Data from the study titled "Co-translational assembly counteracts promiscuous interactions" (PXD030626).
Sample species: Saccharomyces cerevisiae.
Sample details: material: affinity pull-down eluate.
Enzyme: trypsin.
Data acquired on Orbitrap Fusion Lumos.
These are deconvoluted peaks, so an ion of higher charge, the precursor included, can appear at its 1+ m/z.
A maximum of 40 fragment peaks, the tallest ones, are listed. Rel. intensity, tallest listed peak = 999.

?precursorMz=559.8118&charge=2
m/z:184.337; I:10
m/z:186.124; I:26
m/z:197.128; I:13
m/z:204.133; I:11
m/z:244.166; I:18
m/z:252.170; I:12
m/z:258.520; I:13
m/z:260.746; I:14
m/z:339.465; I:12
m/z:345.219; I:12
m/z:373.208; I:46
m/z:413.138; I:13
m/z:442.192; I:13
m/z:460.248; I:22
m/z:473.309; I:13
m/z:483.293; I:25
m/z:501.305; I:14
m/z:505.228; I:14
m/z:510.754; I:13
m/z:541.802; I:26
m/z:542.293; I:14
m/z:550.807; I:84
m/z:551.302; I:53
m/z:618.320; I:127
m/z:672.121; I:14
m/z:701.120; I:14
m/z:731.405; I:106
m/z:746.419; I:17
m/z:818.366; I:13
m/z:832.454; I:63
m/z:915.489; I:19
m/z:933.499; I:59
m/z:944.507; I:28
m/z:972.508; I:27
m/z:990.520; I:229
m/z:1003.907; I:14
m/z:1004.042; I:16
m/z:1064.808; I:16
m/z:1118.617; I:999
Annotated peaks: 460.248 = y(4); 618.320 = y(6); 731.405 = y(7); 832.454 = y(8); 933.499 = y(9); 990.520 = y(10); 186.124 = b(2); 501.305 = b(5); 944.507 = b(10); 915.489 = y(9)-H2O; 972.508 = y(10)-H2O; 483.293 = b(5)-H2O; 473.309 = a(5); 550.807 = prec-H2O++; 551.302 = prec-NH3++; 1118.617 = prec; 373.208 = internal-GTTI
Proposed peptides:
  KGTTIGTGLDR (prob. 99%)
Modified residues: none; Calculated mass: 1117.6091 Da; Cleavages seen: 7 of 10; Protein match: Nucleolar protein 12 (NOP12, Q08208); Measured neutral mass: 1117.609 Da